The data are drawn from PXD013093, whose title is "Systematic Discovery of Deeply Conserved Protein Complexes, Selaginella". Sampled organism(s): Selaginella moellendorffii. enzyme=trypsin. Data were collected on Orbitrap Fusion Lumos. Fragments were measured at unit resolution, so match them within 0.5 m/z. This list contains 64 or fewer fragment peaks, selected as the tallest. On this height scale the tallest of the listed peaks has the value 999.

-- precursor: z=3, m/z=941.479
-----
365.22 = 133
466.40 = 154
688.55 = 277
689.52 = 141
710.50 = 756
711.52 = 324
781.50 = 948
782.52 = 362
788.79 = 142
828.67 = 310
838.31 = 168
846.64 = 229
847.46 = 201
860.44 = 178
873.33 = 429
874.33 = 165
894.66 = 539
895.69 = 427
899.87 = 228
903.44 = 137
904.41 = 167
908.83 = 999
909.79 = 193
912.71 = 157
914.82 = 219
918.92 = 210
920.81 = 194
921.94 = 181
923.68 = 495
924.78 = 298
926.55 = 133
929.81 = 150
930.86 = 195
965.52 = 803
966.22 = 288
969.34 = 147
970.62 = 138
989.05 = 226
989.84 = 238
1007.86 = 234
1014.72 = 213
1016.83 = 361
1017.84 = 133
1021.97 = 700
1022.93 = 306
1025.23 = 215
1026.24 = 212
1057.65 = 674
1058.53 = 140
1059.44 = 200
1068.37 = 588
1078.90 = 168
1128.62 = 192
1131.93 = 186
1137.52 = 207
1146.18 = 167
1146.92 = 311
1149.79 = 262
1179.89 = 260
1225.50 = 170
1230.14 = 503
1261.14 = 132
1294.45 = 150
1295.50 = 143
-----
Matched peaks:
- 365.22: y3
- 466.40: y4
- 688.55: b7
- 689.52: b7 M+1
- 710.50: y6
- 711.52: y6 M+1
- 781.50: y7
- 782.52: y7 M+1
- 828.67: b17-H2O^2 or b9-H2O
- 846.64: b9 or y16^2
- 873.33: b18^2
- 894.66: y8
- 899.87: b19-H2O^2
- 904.41: y17^2
- 908.83: b19^2
- 989.05: y19^2
- 1016.83: b11
- 1017.84: b11 M+1
- 1021.97: b21^2
- 1068.37: y21^2
- 1146.18: y23^2
- 1149.79: y11
- 1225.50: y25^2
- 1294.45: b26-H2O^2
Ranked matches:
* IIM[Oxidation]SAGVSAGIDSNLEVAALLADETM[Oxidation]AK [high, 99%]
PTMs: oxidation on M3 and oxidation on M26
Calculated mass: 2821.4089 Da
Explained intensity: 47%